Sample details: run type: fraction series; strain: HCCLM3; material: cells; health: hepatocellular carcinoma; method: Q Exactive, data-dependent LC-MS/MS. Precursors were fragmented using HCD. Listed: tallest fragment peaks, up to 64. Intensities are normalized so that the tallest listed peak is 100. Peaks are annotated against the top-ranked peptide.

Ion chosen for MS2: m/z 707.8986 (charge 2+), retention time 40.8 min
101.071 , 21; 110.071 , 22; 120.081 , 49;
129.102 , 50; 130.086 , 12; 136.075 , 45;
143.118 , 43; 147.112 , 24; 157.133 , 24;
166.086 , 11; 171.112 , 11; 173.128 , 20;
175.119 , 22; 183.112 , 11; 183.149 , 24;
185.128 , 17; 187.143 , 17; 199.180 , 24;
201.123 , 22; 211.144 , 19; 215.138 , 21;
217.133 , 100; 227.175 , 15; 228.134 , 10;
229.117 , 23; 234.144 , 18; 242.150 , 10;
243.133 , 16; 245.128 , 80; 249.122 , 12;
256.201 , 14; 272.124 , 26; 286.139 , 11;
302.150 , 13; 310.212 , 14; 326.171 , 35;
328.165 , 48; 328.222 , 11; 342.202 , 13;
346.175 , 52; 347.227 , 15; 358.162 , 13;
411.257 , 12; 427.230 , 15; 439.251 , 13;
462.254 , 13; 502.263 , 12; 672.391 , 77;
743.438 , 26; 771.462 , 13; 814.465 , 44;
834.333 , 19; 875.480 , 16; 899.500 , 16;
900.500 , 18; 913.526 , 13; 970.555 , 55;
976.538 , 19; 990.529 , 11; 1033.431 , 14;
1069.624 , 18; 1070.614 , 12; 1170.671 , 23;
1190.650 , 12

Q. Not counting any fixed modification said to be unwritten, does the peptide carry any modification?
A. No, there is none to report.

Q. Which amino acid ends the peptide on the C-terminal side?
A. Residue: lysine (K).

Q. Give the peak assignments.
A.
mz,ion
120.081,Imm-F
129.102,y1-18
130.086,y1-17
143.118,int. VA-28
147.112,y1
171.112,int. VA
173.128,int. TV-28
183.112,int. TV-18
183.149,int. PL-28
201.123,int. TV
211.144,int. PL
217.133,a2
228.134,int. GVA
229.117,int. LD
234.144,y2
242.150,int. VAA
245.128,b2
249.122,int. FT
326.171,int. PLD
328.165,b3-18
342.202,int. LDL
346.175,b3
347.227,y3
427.230,b4-18
439.251,int. PLDL
462.254,y4
502.263,b5
672.391,y6
814.465,y8
913.526,y9
970.555,y10
1069.624,y11
1170.671,y12

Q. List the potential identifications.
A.
#1 PFTVGVAAPLDLSK, confident

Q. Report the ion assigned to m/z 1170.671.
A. The signal at m/z 1170.671 corresponds to y12, namely the last 12 residues (TVGVAAPLDLSK), charge 1+.